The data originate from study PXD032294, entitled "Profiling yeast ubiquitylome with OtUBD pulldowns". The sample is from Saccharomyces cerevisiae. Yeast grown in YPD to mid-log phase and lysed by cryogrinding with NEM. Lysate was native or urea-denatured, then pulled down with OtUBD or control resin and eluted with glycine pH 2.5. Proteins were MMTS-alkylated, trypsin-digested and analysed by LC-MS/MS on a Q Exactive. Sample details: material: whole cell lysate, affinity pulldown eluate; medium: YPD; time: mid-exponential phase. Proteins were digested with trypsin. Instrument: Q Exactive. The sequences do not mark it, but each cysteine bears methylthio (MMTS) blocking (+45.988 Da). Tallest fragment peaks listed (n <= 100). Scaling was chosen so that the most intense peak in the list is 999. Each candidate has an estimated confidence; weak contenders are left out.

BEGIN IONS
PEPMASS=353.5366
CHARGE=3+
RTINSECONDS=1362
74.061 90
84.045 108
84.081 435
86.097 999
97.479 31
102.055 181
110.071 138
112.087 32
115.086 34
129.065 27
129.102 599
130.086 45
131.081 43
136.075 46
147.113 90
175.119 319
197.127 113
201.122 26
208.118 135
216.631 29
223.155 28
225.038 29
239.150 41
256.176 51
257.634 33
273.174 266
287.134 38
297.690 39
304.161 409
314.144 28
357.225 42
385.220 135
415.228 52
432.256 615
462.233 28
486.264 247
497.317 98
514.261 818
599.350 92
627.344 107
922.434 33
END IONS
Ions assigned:
ion	m/z
immonium L/I	86.097
b4+	514.261
y3+	432.256
immonium K-NH3	84.081
y2+	304.161
y1+	175.119
y4++	273.174
a4+	486.264
immonium E	102.055
b3+	385.220
y3-NH3++	208.118
immonium E-H2O	84.045
b5+	627.344
a5+	599.350
y3-NH3+	415.228
b2+	256.176
a3+	357.225
b2-NH3+	239.150
y2-NH3+	287.134
b4++	257.634
immonium R-NH3	112.087
y3++	216.631
Likeliest peptide: VREEIKER, very strong
PTMs: none | Error: -0.0 ppm | Share of listed intensity explained: 77% | Taxon: Saccharomyces cerevisiae | Order not shown by the fragments: V1-R2